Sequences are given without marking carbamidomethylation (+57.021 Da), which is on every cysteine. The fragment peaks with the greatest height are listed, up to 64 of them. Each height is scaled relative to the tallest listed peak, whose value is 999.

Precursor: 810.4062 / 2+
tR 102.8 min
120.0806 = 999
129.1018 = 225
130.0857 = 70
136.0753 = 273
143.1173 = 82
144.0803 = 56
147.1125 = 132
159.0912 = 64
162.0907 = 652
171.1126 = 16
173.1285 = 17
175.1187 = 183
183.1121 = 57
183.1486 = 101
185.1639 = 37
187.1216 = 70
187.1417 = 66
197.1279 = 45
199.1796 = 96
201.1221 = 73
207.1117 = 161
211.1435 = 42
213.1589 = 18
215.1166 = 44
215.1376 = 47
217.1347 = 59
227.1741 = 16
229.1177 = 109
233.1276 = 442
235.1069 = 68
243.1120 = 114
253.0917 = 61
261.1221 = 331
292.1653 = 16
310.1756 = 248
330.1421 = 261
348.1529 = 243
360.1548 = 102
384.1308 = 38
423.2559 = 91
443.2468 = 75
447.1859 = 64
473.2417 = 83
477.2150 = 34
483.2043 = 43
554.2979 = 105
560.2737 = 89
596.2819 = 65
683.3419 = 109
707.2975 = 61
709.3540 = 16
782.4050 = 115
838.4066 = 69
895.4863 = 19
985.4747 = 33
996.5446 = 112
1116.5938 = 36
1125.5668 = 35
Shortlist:
- [+42.0106]-FASFETIVEMIYK (confidence 0.85)
PTMs: acetylation on the N-terminus; Theoretical neutral mass: 1618.7953 Da; Matched intensity: 81%; Bonds covered: 11 of 12; Measured neutral mass: 1618.798 Da; Order not fixed by the main ion series: F1-A2
Annotation:
| m/z | ion |
|---|---|
| 120.0806 | immonium F |
| 129.1018 | y1-H2O |
| 130.0857 | y1-NH3 |
| 136.0753 | immonium Y |
| 147.1125 | y1 |
| 162.0907 | a1 |
| 185.1639 | int(IV-CO) |
| 187.1417 | int(TI-CO) |
| 197.1279 | int(TI-H2O) |
| 201.1221 | int(VE-CO) |
| 207.1117 | int(SF-CO) |
| 213.1589 | int(IV) |
| 215.1376 | int(TI) |
| 229.1177 | int(VE) |
| 233.1276 | a2 |
| 235.1069 | int(SF) |
| 243.1120 | b2-H2O |
| 261.1221 | b2 |
| 292.1653 | y2-H2O |
| 310.1756 | y2 |
| 330.1421 | b3-H2O |
| 348.1529 | b3 |
| 360.1548 | int(VEM) |
| 423.2559 | y3 |
| 443.2468 | int(ETIV) |
| 473.2417 | int(IVEM) |
| 477.2150 | b4-H2O |
| 554.2979 | y4 |
| 683.3419 | y5 |
| 707.2975 | b6-H2O |
| 782.4050 | y6 |
| 838.4066 | b7 |
| 895.4863 | y7 |
| 996.5446 | y8 |
| 1125.5668 | y9 |

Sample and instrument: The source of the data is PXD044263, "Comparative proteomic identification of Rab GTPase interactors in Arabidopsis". The sample was obtained from Arabidopsis thaliana. Sample conditions: strain: Col-0; material: roots; treatment: naphthyl acetic acid; dose: 5 µM; time: 3 days after treatment (17 days growth); medium: 0.3x Murashige and Skoog, 1% sucrose, liquid; extract: anti-GFP co-immunoprecipitation of crosslinked microsomes. Protein cleavage by trypsin. The experiment used Q Exactive as its mass spectrometer.